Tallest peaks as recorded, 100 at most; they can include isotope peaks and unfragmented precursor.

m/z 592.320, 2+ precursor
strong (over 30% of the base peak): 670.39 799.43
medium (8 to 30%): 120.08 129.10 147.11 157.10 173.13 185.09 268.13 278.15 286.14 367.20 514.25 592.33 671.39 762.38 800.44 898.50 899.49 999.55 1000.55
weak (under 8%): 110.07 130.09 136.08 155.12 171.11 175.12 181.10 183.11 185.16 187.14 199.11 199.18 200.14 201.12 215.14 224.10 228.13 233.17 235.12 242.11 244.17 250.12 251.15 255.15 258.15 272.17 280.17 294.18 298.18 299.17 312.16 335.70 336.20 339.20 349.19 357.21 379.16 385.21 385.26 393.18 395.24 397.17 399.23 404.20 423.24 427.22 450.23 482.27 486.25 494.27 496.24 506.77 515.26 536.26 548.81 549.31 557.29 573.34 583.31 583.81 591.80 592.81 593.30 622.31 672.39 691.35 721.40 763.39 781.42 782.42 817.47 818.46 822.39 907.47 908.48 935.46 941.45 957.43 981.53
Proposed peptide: SPTVEPSTLPR, probability 99%
Modifications: none
Molecular formula: C51H86N14O18
Calculated monoisotopic mass: 1182.6245 Da
Matched intensity: 66%
Organism: Homo sapiens
Measured neutral mass: 1182.625 Da
Marked peaks:
670.39 → y6
799.43 → y7
898.50 → y8
999.55 → y9
671.39 → y6 M+1
268.13 → b3-H2O
800.44 → y7 M+1
157.10 → a2
185.09 → b2
1000.55 → y9 M+1
286.14 → b3
367.20 → b4-H2O
173.13 → int. TV-CO
514.25 → b5
201.12 → int. TV
781.42 → y7-H2O
272.17 → y2
385.21 → b4
548.81 → y10 2+
335.70 → y6 2+
175.12 → y1
357.21 → a4
573.34 → y5
199.11 → int. PT
496.24 → b5-H2O
549.31 → y10 2+ M+1
255.15 → y2-NH3
183.11 → int. TV-H2O
280.17 → int. PTV-H2O
583.31 → parent-H2O 2+
181.10 → int. PT-H2O
427.22 → int. PTVE
782.42 → y7-H2O M+1
215.14 → int. TL
298.18 → int. PTV
171.11 → int. PT-CO
981.53 → y9-H2O
187.14 → int. TL-CO
486.25 → a5
385.26 → y3
258.15 → a3
515.26 → b5 M+1
399.23 → int. PSTL
336.20 → y6 2+ M+1
672.39 → y6 M+2

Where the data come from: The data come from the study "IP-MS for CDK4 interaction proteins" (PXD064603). The origin of the sample is Homo sapiens. Flag immunoprecipitation-mass spectrometry was used to find proteins that interact with CDK4, seeking deubiquitinases that control CDK4 stability. HEK-293T cells were transfected with Flag-tagged CDK4 or an empty Flag vector and the anti-Flag pull-downs were compared. Conditions of this sample: strain: HEK-293T; material: cells; genotype: Flag-CDK4 overexpression; treatment: anti-Flag immunoprecipitation; time: 48 h after transfection; extract: Flag M2-agarose pull-down, SDS-PAGE. Cleaved with trypsin. Instrument and fragmentation method: Orbitrap Fusion Lumos, HCD.